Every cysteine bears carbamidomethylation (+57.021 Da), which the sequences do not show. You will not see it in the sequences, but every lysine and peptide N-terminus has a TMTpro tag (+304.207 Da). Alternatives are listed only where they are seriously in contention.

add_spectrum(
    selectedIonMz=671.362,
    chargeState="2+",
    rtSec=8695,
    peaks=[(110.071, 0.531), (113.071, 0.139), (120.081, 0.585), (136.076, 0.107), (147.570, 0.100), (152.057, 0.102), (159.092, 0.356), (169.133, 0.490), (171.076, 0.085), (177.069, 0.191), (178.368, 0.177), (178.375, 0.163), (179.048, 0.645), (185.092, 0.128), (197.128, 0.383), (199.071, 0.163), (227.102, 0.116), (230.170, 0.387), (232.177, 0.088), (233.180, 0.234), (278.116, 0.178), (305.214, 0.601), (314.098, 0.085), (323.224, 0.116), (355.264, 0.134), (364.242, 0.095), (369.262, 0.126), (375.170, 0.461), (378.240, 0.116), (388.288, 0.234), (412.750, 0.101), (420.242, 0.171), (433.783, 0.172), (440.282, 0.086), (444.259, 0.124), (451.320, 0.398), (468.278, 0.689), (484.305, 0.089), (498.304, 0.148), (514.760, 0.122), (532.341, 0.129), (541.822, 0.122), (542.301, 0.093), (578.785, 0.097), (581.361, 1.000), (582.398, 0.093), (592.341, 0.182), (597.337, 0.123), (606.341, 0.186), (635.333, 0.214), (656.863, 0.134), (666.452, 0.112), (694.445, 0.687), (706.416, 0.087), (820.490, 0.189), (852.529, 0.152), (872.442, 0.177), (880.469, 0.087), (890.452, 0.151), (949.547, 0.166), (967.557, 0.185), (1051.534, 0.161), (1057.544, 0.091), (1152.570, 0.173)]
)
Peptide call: YIIWSPVC, 0.99
Modified residues: only the fixed ones
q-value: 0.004
Protein: Glutathione peroxidase 1 (Gpx1, P11352)
Organism: Mus musculus
Measured neutral mass: 1340.709 Da
Specificity: one end was not made by the enzyme
Peak assignments:
m/z 179.048: y1
m/z 278.116: y2
m/z 375.170: y3
m/z 468.278: b1
m/z 581.361: b2
m/z 694.445: b3
m/z 967.557: b5
m/z 949.547: b5-H2O
m/z 440.282: a1
m/z 666.452: a3
m/z 136.076: imm Y
m/z 159.092: imm W
m/z 305.214: whole tag

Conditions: Biological source: Mus musculus. Recorded for this sample: material: pancreas tissue; extract: phosphopeptide enrichment (Fe-NTA). The sample was digested using trypsin. MS/MS on Orbitrap Fusion Lumos, fragmentation by HCD.